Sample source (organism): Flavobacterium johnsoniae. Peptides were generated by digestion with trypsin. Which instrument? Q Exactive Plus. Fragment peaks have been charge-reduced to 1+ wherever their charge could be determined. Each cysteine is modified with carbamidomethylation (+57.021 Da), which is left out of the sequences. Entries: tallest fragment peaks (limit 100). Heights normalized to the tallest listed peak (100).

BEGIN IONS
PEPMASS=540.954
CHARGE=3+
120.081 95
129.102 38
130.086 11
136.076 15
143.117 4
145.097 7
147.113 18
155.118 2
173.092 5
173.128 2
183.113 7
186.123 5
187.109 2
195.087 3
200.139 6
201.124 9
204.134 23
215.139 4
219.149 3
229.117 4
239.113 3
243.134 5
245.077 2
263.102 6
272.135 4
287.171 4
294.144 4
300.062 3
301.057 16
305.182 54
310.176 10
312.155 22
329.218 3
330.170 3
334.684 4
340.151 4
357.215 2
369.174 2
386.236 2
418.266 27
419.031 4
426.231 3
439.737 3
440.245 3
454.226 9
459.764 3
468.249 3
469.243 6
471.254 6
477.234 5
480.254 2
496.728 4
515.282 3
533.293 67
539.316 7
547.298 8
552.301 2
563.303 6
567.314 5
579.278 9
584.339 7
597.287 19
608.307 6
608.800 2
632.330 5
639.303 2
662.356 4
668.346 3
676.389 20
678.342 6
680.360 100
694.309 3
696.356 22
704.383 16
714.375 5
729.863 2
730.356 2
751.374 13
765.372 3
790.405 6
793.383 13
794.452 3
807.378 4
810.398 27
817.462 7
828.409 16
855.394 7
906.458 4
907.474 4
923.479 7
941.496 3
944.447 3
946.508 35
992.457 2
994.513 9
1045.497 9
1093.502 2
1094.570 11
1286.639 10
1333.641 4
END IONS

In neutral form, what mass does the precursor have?
It is 1619.840 Da, since (m/z − 1.00728) × 3 gives that value.

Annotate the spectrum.
147.113 is y1; 204.134 is y2; 305.182 is y3; 418.266 is y4; 533.293 is y5; 680.360 is y6; 245.077 is b2; 828.409 is b7; 941.496 is b8; 471.254 is b8++; 129.102 is y1-H2O; 130.086 is y1-NH3; 186.123 is y2-H2O; 187.109 is y2-NH3; 287.171 is y3-H2O; 201.124 is y4-NH3++; 515.282 is y5-H2O; 662.356 is y6-H2O; 340.151 is b3-H2O; 468.249 is b4-H2O; 597.287 is b5-H2O; 696.356 is b6-H2O; 810.398 is b7-H2O; 923.479 is b8-H2O; 330.170 is a3; 215.139 is int. IT; 229.117 is int. N[Deamidated]I; 263.102 is int. FD; 357.215 is int. N[Deamidated]IK; 477.234 is int. FDIT; 120.081 is immonium F

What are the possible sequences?
EN[Deamidated]IKEVNIFDITGK
ID confidence: high, 98%

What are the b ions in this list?
b2, b7 and b8.

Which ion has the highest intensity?
mz=680.360; ion=y6; description=the last 6 residues (FDITGK), charge 1+

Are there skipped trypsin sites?
Missed cleavages: 1; C-terminal to K4.